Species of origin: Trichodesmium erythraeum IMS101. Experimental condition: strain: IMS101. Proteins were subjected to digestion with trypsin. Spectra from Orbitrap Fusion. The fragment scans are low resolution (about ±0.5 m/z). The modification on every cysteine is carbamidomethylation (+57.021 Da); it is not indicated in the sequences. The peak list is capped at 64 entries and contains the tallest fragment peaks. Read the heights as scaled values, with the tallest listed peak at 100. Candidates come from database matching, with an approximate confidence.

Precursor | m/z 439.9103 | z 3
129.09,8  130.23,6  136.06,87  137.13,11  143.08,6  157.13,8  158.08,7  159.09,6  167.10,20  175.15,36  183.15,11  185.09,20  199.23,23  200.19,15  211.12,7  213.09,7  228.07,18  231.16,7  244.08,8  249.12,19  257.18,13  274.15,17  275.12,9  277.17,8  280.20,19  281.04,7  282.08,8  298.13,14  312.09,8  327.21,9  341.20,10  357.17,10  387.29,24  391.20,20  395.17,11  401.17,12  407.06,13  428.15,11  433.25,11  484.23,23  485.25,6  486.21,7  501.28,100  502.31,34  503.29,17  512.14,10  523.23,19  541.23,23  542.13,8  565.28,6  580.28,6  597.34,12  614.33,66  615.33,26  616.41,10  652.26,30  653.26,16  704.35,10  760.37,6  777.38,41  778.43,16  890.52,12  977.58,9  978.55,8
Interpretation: AGDPSLYLNLVR
Estimated confidence: 99%
Next best: none
Modifications: none | Error: +0.2 ppm | Share of listed intensity explained: 58% | Bond coverage: 10 of 11 | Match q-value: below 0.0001 | From protein: Phycobilisome linker polypeptide (Tery_3909, Q10XT2) | Residues: 214-225 | Observed mass: 1316.709 Da | Stretches of unproven order: A1-G2
Annotated peaks:
mz,ion
129.09,b2
136.06,Y immonium
175.15,y1
244.08,b3
257.18,y2-NH3
274.15,y2
341.20,b4
387.29,y3
428.15,b5
484.23,y4-NH3
485.25,y4-NH3 isotope
501.28,y4
502.31,y4 isotope
523.23,b6-H2O or b10++
541.23,b6
542.13,b6 isotope
597.34,y5-NH3
614.33,y5
615.33,y5 isotope
704.35,b7
760.37,y6-NH3
777.38,y6
778.43,y6 isotope
890.52,y7
977.58,y8